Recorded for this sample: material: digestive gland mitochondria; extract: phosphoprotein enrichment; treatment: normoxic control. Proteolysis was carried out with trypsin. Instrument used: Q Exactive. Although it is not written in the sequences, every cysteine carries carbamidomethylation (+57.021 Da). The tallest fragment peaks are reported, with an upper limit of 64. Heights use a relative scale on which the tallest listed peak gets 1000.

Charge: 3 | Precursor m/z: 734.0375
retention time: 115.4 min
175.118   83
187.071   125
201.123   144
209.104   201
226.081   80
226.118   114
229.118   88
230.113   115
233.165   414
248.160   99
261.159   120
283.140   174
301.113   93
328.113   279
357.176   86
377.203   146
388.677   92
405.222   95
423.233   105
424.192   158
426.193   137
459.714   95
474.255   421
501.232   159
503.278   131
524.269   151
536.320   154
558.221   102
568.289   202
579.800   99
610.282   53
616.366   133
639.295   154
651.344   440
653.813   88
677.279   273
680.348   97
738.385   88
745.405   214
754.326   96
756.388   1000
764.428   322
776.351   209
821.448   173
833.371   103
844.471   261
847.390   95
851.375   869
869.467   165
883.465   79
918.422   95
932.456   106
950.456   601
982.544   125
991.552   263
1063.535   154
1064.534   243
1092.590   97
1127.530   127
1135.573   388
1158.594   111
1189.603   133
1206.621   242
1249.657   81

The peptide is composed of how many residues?
Its length is 21 residues.

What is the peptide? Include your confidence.
M(+15.99)EDTAIVAATQALIPGQPETK - 0.90

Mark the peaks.
y7: 756.39
y4: 474.26
b3-CH4SO: 328.11
b6: 677.28
b7: 776.35
internal PGQ: 283.14
y8: 869.47
y3: 377.20
y2: 248.16
b8: 847.39
b9: 918.42
y4-NH3^2: 229.12
y7-H2O: 738.39
internal PGQPET: 610.28